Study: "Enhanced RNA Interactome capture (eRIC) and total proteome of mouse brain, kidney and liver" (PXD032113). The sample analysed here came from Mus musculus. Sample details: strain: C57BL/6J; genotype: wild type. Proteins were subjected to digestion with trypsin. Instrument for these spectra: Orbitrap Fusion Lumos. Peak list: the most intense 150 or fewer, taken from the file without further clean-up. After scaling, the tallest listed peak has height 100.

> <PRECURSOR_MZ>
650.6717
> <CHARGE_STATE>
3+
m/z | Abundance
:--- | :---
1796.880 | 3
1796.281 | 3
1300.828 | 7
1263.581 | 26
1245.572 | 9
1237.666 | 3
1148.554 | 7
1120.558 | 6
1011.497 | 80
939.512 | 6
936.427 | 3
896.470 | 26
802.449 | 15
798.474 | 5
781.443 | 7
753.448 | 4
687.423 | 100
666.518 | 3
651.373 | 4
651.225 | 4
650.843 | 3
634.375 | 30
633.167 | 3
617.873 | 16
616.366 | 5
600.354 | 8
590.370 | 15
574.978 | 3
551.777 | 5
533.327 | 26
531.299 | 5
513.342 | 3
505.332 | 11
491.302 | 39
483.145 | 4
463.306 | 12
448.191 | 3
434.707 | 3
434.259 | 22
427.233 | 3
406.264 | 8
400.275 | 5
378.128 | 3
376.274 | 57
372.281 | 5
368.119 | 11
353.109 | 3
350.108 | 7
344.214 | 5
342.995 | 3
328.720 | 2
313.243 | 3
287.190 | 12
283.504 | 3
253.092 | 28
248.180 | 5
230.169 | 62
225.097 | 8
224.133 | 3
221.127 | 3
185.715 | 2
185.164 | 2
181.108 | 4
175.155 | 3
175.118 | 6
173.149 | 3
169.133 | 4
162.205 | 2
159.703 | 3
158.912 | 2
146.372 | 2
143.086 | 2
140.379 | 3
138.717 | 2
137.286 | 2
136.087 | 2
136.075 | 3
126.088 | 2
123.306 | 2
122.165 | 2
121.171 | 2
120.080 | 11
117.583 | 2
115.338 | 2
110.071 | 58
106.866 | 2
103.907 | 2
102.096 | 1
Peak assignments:
y1 +K[+229.1629]: 376.27
y2 +D: 491.30
y3 +V: 590.37
y4 +P: 687.42
y4^2: 344.21
y5 +D: 802.45
y6 +H: 939.51
b1 +[+229.1629]-G: 287.19
b2 +F: 434.26
b3 +V: 533.33
b4 +T: 634.38
b5 +F: 781.44
b6 +D: 896.47
b7 +D: 1011.50
b8 +H: 1148.55
b9 +D: 1263.58
b4-H2O: 616.37
b9-H2O: 1245.57
a2: 406.26
a3: 505.33
a5: 753.45
a8: 1120.56
internal DH-CO: 225.10
internal DH: 253.09
internal DDH: 368.12
internal FDD: 378.13
internal DDHD: 483.15
Imm-H: 110.07
Imm-F: 120.08
intact tag: 230.17
Rank 1: [+229.1629]-GFVTFDDHDPVDK[+229.1629]
Match confidence: confident
Modifications: a TMT 6/10/11-plex tag on the N-terminus and a TMT 6/10/11-plex tag on K13 | Elemental formula: C83[13C]8H134N18[15N]2O27 | Calculated monoisotopic mass: 1948.9936 Da | Precursor error: -0.2 ppm | Explained intensity: 77% | From protein: Heterogeneous nuclear ribonucleoproteins A2/B1 (Hnrnpa2b1, O88569) | Location: 156-168 | Measured neutral mass: 1948.993 Da | Cleavage: one end was not made by the enzyme | Residues the ladder does not order: none